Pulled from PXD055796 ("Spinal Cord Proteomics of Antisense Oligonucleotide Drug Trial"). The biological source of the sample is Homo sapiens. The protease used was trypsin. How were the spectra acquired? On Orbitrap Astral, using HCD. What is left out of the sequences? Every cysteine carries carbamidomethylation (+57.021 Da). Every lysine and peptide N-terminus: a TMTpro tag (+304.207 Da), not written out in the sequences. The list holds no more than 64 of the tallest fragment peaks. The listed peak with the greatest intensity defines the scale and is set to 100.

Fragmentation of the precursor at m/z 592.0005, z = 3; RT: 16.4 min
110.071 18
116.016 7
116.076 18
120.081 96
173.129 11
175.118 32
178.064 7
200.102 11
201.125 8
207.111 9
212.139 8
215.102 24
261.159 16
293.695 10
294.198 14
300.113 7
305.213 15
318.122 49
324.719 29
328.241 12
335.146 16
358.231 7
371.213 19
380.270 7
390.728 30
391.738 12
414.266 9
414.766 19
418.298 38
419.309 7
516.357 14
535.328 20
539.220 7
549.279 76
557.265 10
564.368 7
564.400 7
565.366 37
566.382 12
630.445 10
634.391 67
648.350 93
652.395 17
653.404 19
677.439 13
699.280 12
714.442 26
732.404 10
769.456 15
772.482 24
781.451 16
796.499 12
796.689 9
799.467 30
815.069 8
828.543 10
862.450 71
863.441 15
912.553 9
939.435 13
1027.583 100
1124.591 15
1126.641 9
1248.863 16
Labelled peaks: 120.081 (imm F); 173.129 (internal VT-CO); 175.118 (y1); 201.125 (internal VT); 215.102 (internal DV); 261.159 (internal FL); 305.213 (tag ion); 318.122 (y2-NH3); 335.146 (y2); 418.298 (b1); 549.279 (y4); 565.366 (b2); 634.391 (b3-H2O); 648.350 (y5); 652.395 (b3); 781.451 (b4-H2O); 799.467 (b4); 862.450 (y7); 912.553 (b5); 1027.583 (b6); 1126.641 (b7)
ID: IFSFLDVVTLCR 99%
PTMs: only the fixed ones
Formula: C76[13C]7H133N17[15N]2O21S
Matched intensity: 59%
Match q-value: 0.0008
Protein match: F-box/LRR-repeat protein 20 (FBXL20, Q96IG2)
Position in protein: 36-47
Taxon: Homo sapiens
Observed mass: 1772.980 Da